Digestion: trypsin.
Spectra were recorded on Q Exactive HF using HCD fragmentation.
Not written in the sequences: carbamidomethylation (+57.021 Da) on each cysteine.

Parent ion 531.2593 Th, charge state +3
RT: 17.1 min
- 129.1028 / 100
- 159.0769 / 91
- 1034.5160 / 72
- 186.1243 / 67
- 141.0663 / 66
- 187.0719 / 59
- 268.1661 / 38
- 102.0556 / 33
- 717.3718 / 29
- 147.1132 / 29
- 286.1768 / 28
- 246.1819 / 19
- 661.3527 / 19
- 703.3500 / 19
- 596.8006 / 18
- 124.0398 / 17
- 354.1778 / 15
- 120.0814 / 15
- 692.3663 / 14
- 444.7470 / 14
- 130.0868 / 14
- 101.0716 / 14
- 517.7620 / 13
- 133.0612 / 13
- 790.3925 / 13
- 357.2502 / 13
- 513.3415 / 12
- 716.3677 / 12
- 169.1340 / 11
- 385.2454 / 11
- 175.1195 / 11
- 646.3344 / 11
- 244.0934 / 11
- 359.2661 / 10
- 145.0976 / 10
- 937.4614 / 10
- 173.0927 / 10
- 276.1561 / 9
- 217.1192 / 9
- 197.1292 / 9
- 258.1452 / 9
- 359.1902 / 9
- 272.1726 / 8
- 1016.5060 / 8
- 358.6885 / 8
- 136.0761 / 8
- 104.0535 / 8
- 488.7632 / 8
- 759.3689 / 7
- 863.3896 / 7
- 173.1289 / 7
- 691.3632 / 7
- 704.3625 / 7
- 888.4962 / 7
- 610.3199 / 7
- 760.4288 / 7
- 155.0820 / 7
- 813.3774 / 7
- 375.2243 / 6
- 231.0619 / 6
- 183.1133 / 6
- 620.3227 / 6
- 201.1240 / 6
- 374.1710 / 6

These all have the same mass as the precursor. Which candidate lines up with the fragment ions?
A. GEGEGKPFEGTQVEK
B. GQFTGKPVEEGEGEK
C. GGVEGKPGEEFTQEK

A, that is, GEGEGKPFEGTQVEK.

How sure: 99%
Interpreted peaks:
y1: 147.1132
y2: 276.1561
y3: 375.2243
y6: 661.3527
y7: 790.3925
y8: 937.4614
y9: 1034.5160
y9(2+): 517.7620
y11(2+): 610.3199
y13(2+): 703.3500
b2: 187.0719
b3: 244.0934
y1-18: 129.1028
y1-17: 130.0868
y2-18: 258.1452
y9-18: 1016.5060
a2: 159.0769
int(PFE): 374.1710
immonium Q: 101.0716
immonium E: 102.0556
immonium F: 120.0814